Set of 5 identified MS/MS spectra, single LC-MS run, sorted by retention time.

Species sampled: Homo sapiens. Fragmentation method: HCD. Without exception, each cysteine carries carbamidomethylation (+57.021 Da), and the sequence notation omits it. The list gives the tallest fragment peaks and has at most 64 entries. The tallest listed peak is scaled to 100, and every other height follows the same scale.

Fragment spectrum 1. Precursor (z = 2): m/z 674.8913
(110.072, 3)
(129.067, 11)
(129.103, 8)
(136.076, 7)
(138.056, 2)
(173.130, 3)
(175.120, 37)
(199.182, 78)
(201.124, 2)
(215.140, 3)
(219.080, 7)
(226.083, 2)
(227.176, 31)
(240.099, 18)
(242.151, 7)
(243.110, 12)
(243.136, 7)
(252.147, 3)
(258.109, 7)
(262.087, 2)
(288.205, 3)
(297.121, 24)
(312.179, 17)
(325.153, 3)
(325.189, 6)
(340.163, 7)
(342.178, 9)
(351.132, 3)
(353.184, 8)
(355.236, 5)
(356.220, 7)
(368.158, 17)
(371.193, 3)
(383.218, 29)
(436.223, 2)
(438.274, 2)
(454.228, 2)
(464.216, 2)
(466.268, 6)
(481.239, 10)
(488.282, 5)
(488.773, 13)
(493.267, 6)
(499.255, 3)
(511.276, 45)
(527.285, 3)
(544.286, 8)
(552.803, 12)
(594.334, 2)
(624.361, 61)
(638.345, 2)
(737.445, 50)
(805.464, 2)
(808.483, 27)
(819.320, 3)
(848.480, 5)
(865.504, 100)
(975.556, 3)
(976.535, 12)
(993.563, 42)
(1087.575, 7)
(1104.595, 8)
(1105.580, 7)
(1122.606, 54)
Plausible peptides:
  LIEQGALLQAHR	secure, 99%
Calculated monoisotopic mass: 1347.7623 Da
Source protein: Exocyst complex component 3 (EXOC3, O60645)
Protein positions: 132-143
Peaks accounted for: y8 at 865.504, a2 at 199.182, y5 at 624.361, y10 at 1122.606, y6 at 737.445, y4 at 511.276, y9 at 993.563, y1 at 175.120, b2 at 227.176, y3 at 383.218, y7 at 808.483, int EQ-H2O at 240.099, y2 at 312.179, y9-NH3++ at 488.773, y10-H2O++ at 552.803, y9-NH3 at 976.535, int GA at 129.067, y10-H2O at 1104.595, int IEQ-H2O at 353.184, int IE at 243.136, int LQ at 242.151, int EQ at 258.109, y10-NH3 at 1105.580, b3 at 356.220, y4-H2O at 493.267, b4-H2O at 466.268, int LLQ at 355.236, y8-NH3 at 848.480, int IEQ at 371.193, immonium H at 110.072, int IE-CO at 215.140, b6-H2O at 594.334

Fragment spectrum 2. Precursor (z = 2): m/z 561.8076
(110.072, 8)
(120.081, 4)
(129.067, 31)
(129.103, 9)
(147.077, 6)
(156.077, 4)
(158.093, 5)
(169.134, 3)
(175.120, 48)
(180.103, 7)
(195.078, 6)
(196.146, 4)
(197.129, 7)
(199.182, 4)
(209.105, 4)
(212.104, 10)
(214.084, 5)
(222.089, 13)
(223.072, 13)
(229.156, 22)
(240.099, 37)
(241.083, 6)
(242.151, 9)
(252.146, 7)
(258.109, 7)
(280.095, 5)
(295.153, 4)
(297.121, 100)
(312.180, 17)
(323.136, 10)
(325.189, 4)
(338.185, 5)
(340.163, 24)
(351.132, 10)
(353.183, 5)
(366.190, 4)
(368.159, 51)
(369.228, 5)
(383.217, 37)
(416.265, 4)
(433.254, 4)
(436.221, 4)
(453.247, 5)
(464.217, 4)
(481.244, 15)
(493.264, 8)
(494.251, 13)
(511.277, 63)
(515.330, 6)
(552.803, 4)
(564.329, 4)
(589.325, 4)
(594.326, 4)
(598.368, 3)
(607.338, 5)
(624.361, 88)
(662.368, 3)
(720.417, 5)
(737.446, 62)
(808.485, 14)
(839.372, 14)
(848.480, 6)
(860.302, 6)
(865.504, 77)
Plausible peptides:
  EQGALLQAHR	secure, 99%
Calculated monoisotopic mass: 1121.5942 Da
Source protein: Exocyst complex component 3 (EXOC3, O60645)
Protein positions: 134-143
Peaks accounted for: b3-H2O at 297.121, y5 at 624.361, y8 at 865.504, y4 at 511.277, y6 at 737.446, b4-H2O at 368.159, y1 at 175.120, y3 at 383.217, b2-H2O at 240.099, int GA at 129.067, y2 at 312.180, b5-H2O at 481.244, y7 at 808.485, y4-NH3 at 494.251, int LQ at 242.151, y4-H2O at 493.264, immonium H at 110.072, b2 at 258.109, b2-NH3 at 241.083, y8-NH3 at 848.480, y6++ at 369.228, y1-NH3 at 158.093, y5-NH3 at 607.338, y6-NH3 at 720.417, y8++ at 433.254, b6-H2O at 594.326, precursor-H2O++ at 552.803, y3-NH3 at 366.190, int AH at 209.105, y2-NH3 at 295.153

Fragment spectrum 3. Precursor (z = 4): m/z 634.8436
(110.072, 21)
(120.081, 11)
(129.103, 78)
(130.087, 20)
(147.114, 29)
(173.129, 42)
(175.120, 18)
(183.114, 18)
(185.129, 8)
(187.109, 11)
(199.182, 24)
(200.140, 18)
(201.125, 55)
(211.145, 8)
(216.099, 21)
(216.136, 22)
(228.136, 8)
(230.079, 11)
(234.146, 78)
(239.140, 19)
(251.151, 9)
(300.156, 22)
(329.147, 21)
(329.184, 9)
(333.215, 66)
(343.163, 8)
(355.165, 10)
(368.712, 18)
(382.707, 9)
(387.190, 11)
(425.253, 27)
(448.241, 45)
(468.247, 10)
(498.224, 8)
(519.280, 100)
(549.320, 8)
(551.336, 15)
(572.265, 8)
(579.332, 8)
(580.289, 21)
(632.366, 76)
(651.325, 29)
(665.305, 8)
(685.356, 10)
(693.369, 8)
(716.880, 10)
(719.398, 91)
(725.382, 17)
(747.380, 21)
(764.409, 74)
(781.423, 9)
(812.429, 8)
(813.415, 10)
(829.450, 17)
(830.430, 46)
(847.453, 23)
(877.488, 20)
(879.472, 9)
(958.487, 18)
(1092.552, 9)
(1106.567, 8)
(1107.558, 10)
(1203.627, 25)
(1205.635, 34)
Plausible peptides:
  LSQLHNALNDVKDIQQSLADVSK	secure, 99%
Calculated monoisotopic mass: 2535.3293 Da
Source protein: Exocyst complex component 3 (EXOC3, O60645)
Protein positions: 62-84
Peaks accounted for: y5 at 519.280, y7 at 719.398, y1-H2O at 129.103, y2 at 234.146, y6 at 632.366, b7 at 764.409, y3 at 333.215, b2 at 201.125, y15++ at 830.430, y4 at 448.241, a2 at 173.129, b11 at 1205.635, y1 at 147.114, y11 at 1203.627, y8 at 847.453, int LAD at 300.156, y2-H2O at 216.136, immonium H at 110.072, int SQ at 216.099, int NDV at 329.147, b7-NH3 at 747.380, y1-NH3 at 130.087, b8 at 877.488, int LN-CO at 200.140, y9-NH3 at 958.487, b2-H2O at 183.114, y8-H2O at 829.450, a5 at 551.336, int VS at 187.109, int ND at 230.079, int SLAD at 387.190, b14++ at 781.423, int LH at 251.151, b3 at 329.184, b7++ at 382.707, b10 at 1106.567, int LND at 343.163, int LN at 228.136, b5 at 579.332, b6 at 693.369, int AL at 185.129

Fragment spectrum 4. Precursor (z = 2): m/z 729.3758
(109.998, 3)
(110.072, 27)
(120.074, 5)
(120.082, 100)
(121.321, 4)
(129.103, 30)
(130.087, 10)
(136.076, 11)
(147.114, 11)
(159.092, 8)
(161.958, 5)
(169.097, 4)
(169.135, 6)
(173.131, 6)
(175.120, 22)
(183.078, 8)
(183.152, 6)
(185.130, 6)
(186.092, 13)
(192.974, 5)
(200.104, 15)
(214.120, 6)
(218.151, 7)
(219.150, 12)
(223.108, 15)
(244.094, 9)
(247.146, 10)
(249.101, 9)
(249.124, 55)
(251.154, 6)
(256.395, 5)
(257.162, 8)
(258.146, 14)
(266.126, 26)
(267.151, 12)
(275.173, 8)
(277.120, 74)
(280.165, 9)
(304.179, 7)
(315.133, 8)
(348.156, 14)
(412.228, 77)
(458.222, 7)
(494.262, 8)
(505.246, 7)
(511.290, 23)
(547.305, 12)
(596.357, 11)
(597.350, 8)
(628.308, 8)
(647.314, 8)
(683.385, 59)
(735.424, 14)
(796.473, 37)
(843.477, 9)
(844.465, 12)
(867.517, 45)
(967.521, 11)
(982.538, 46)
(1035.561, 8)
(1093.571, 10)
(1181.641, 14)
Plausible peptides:
  FEAQDALSAIHQK	secure, 99%
Calculated monoisotopic mass: 1456.7310 Da
Source protein: Exocyst complex component 2 (EXOC2, Q96KP1)
Protein positions: 213-225
Peaks accounted for: immonium F at 120.082, y3 at 412.228, b2 at 277.120, y6 at 683.385, a2 at 249.124, y9 at 982.538, y8 at 867.517, y7 at 796.473, y1-H2O at 129.103, immonium H at 110.072, int HQ at 266.126, int AQ at 200.104, y11 at 1181.641, y2-NH3 at 258.146, b3 at 348.156, y5 at 596.357, y1 at 147.114, y10-NH3 at 1093.571, y1-NH3 at 130.087, int QD at 244.094, y2-H2O at 257.162, b12-H2O++ at 647.314, y2 at 275.173, int AQD at 315.133, int IH at 251.154, int AL at 185.130

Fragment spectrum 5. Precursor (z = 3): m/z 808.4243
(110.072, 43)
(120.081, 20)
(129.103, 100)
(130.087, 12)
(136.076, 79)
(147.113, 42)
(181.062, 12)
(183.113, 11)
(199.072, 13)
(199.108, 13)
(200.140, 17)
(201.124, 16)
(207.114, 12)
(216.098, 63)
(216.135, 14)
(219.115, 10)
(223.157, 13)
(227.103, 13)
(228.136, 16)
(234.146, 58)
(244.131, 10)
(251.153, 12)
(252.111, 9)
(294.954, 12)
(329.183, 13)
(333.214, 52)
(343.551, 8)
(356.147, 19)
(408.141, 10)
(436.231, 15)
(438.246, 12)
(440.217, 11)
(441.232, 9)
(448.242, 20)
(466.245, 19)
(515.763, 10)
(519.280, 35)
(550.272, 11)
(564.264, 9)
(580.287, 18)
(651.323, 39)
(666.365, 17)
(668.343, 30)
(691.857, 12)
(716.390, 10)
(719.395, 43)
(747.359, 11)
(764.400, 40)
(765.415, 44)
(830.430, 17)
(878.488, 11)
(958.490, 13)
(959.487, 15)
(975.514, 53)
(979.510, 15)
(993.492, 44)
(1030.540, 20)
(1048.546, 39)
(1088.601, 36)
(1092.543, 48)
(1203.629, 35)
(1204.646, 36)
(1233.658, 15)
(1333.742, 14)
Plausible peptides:
  SQLHNALNDVKDIQQSLADVSK	secure, 99%
Calculated monoisotopic mass: 2422.2452 Da
Source protein: Exocyst complex component 3 (EXOC3, O60645)
Protein positions: 63-84
Peaks accounted for: y1-H2O at 129.103, b2 at 216.098, y2 at 234.146, y9 at 975.514, y3 at 333.214, b10 at 1092.543, immonium H at 110.072, y7 at 719.395, y1 at 147.113, b7 at 764.400, b6 at 651.323, y10 at 1088.601, y11 at 1203.629, y5 at 519.280, b12++ at 668.343, y4 at 448.242, b4 at 466.245, b5 at 580.287, int LN-CO at 200.140, y15++ at 830.430, y12++ at 666.365, int SL at 201.124, int LN at 228.136, y9-NH3 isotope at 959.487, int LHNA at 436.231, y18++ at 979.510, y2-H2O at 216.135, int LH-CO at 223.157, b3 at 329.183, y9-NH3 at 958.490, b2-NH3 at 199.072, a4 at 438.246, y1-NH3 at 130.087, int LH at 251.153, int SL-H2O at 183.113, int KD at 244.131, int HN at 252.111